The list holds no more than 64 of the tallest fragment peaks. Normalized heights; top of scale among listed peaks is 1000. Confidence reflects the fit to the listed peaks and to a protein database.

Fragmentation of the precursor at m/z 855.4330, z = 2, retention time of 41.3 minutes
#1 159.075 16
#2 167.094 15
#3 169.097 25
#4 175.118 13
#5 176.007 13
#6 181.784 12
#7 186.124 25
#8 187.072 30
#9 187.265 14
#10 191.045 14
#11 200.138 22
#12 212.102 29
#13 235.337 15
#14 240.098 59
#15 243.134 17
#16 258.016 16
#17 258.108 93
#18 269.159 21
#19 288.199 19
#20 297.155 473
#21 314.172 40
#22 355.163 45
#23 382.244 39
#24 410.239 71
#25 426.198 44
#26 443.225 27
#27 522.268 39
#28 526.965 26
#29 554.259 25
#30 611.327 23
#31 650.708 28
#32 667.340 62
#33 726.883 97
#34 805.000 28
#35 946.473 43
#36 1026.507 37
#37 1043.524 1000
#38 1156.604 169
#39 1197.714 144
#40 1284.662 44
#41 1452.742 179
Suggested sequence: GEAPAQIPTSFGHELR
Conf.: 99%
Mods: none
Mass error: -1.1 ppm
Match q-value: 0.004
Order not shown by the fragments: G1-E2, T9-F11, G12-E14
Labelled peaks: 175.118: y1 +R, 288.199: y2 +L, 611.327: y5 +GHE, 946.473: y8 +TSF, 1043.524: y9 +P, 522.268: y9^2, 1156.604: y10 +I, 1284.662: y11 +Q, 1452.742: y13 +PA, 726.883: y13^2, 187.072: b2 +GE, 258.108: b3 +A, 355.163: b4 +P, 426.198: b5 +A, 554.259: b6 +Q, 667.340: b7 +I, 1026.507: y9-NH3, 240.098: b3-H2O, 159.075: a2, 169.097: int(AP), 243.134: int(EL), 297.155: int(PAQ), 410.239: int(PAQI)

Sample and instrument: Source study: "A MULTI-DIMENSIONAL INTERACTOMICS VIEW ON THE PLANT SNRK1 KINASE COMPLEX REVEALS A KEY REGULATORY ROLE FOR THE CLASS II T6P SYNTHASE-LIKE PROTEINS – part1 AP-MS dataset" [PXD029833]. The specimen is from Arabidopsis thaliana. For digestion, trypsin was used.